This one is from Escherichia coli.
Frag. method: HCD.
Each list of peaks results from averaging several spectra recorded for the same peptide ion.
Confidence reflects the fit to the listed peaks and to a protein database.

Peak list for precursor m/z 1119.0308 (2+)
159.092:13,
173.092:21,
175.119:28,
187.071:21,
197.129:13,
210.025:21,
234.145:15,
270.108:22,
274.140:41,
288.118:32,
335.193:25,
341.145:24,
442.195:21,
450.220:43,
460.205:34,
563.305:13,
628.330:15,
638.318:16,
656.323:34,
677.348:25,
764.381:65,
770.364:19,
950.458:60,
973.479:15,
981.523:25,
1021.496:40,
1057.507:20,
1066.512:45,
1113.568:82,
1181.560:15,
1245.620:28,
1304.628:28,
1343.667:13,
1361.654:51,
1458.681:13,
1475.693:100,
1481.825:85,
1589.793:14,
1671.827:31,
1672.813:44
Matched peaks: y2 +SK = 234.15; y3 +T = 335.19; y4 +D = 450.22; y5 +I = 563.31; y6 +N = 677.35; y7 +S = 764.38; y8 +W = 950.46; y9 +A = 1021.50; y11 +PW = 1304.63; y12 +G = 1361.65; y13 +N = 1475.69; b2 +GE = 187.07; b3 +T = 288.12; y15-18 = 1671.83; y15-17 = 1672.81; b3-18 = 270.11; immonium W = 159.09
Call: GETA(me3)M(ox)TINGPWAWSNIDTSK
Certainty: 0.99
Alternative assignments: n/a
Modified residues: trimethylation on A4 and oxidation on M5; Chemical formula: C98H149N25O33S; Explained intensity: 49%; Bond coverage: 13 of 19; From protein: Maltose/maltodextrin-binding periplasmic protein (malE, P0AEX9); Protein positions: 246-265